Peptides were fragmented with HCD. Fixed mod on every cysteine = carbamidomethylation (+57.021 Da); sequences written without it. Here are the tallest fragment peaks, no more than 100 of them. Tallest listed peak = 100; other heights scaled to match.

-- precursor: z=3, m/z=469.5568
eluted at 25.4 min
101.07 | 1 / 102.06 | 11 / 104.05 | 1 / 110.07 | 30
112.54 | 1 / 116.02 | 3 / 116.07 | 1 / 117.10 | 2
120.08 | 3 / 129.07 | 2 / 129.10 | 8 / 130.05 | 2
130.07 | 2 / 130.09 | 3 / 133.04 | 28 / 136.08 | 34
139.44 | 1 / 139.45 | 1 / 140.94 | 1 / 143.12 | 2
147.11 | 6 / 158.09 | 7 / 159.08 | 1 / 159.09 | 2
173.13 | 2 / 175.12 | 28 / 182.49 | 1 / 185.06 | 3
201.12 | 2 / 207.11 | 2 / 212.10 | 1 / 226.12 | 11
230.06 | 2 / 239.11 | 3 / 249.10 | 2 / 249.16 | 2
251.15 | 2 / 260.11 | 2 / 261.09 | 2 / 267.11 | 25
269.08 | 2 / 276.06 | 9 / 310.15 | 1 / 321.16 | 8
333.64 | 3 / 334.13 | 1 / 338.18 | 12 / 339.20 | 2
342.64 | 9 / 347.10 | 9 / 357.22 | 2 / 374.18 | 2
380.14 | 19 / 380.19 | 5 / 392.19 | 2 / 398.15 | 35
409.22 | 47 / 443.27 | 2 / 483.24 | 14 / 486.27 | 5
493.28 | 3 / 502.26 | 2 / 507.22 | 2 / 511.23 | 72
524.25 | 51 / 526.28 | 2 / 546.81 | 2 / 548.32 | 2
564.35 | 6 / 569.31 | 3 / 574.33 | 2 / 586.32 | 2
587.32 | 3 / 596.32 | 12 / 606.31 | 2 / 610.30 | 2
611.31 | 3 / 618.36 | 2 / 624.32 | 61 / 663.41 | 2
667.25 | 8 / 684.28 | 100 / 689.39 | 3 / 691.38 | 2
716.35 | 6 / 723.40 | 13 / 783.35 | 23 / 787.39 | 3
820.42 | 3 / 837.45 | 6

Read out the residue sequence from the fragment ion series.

The precursor at m/z 469.5568 with charge 3+ has a neutral mass of 1405.649 Da.

Here is the y series, read from the C-terminus and starting from water plus a proton (19.018):
y1 175.12: +156.10 = R
y2 338.18: +163.06 = Y
y3 409.22: +71.04 = A
y4 524.25: +115.03 = D
y5 684.28: +160.03 = C(+57.02)
y6 783.35: +99.07 = V
Final y -> MH+: 623.31 = an unassigned stretch

b ladder from the N-terminus, baseline proton = 1.007:
b2 267.11: +266.10 = a mass that would fit E + H
b3 398.15: +131.04 = M
b4 511.23: +113.08 = L/I
b5 624.32: +113.09 = L/I

These steps get as far as <gap 266.10>MLLVCDAYR, leaving the gaps open. Each L may be isoleucine.

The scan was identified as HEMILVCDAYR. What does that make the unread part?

The gap of 266.10 is HE, calculated 266.102.
Peptide mass: 1405.648 Da (calculated).

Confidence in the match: confident, 99%
Identified fragments: 102.06 (imm(E)) | 104.05 (imm(M)) | 110.07 (imm(H)) | 133.04 (imm(C(cam))) | 136.08 (imm(Y)) | 158.09 (y1-17) | 175.12 (y1) | 239.11 (a2) | 249.10 (b2-18) | 260.11 (internal VC) | 261.09 (internal EM) | 267.11 (b2) | 276.06 (internal CD) | 321.16 (y2-17) | 333.64 (y5-18^2+) | 338.18 (y2) | 342.64 (y5^2+) | 347.10 (internal CDA) | 374.18 (internal EMI) | 380.14 (b3-18) | 392.19 (y3-17) | 398.15 (b3) | 409.22 (y3) | 483.24 (a4) | 507.22 (y4-17) | 511.23 (b4) | 524.25 (y4) | 596.32 (a5) | 606.31 (b5-18) | 624.32 (b5) | 667.25 (y5-17) | 684.28 (y5) | 783.35 (y6)